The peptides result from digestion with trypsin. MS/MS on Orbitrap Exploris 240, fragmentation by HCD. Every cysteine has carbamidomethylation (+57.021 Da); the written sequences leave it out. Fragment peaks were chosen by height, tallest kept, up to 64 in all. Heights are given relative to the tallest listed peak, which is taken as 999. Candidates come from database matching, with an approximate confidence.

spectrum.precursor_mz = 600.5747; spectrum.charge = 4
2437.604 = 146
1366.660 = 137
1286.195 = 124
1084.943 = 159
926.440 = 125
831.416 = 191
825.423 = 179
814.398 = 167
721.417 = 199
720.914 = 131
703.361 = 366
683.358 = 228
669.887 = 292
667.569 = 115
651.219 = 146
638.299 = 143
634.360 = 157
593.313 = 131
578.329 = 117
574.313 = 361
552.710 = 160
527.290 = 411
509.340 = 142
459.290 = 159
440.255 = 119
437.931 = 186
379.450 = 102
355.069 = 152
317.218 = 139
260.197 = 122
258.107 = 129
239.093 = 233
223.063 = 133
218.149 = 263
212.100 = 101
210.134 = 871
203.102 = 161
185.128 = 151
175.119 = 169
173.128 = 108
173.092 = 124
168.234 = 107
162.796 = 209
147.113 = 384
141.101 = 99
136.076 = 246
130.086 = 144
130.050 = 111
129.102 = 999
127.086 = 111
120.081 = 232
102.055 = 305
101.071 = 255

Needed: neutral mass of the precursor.
Result 2398.270 Da; calc: (m/z − 1.00728) × 4.

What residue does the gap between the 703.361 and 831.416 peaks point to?
A gap of 128.055 fits glutamine (Q), residue mass 128.059.

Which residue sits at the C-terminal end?
Lysine (K)

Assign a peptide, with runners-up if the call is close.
{"RQLEEKEKLLATEQEDAAVAK": "almost certain"}

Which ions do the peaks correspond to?
imm. Q (101.071); imm. E (102.055); y(1)-H2O (129.102); y(1)-NH3 (130.086); y(1) (147.113); y(2) (218.149); internal-DAA (258.107); y(3) (317.218); y(5) (459.290); b(4) (527.290); y(6) (574.313); b(10) 2+ (634.360); b(11) 2+ (669.887); y(7) (703.361); y(8)-NH3 (814.398); y(8) (831.416)